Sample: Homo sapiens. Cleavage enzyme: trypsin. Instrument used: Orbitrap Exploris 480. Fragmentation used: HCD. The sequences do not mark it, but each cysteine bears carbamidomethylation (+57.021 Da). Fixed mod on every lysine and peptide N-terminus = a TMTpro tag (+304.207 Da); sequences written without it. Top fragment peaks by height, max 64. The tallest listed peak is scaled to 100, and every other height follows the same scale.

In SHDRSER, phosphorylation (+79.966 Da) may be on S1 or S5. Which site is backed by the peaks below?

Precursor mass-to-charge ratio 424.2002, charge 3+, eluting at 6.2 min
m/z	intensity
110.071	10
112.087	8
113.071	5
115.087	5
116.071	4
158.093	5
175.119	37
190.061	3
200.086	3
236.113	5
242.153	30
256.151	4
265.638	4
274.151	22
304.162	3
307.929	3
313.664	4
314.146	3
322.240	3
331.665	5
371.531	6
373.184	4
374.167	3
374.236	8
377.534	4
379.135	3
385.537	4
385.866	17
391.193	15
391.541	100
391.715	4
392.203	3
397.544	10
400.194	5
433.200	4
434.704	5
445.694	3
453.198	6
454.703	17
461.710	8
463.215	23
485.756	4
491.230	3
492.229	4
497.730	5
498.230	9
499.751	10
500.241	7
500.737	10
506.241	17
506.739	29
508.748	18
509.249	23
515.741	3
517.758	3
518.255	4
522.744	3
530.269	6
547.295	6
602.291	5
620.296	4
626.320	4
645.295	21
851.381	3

Modified at S1: S(+79.97)HDRSER. What is seen for y4++ at 274.151, y6++ at 400.194 and y4 at 547.295 fits S1 and does not fit S5.

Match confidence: near certain, 99%
Annotated peaks: immonium H = 110.071; immonium R-NH3 = 112.087; y1-NH3 = 158.093; y1 = 175.119; b2-H3PO4++ = 256.151; y4-NH3++ = 265.638; y4++ = 274.151; y2 = 304.162; b3-H3PO4++ = 313.664; y5++ = 331.665; y3-H2O = 373.184; y3-NH3 = 374.167; y3 = 391.193; parent-H3PO4+++ = 391.541; b4-H3PO4++ = 391.715; y6++ = 400.194; b6-H3PO4++ = 499.751; y4-NH3 = 530.269; y4 = 547.295; b3-H3PO4 = 626.320; y5-NH3 = 645.295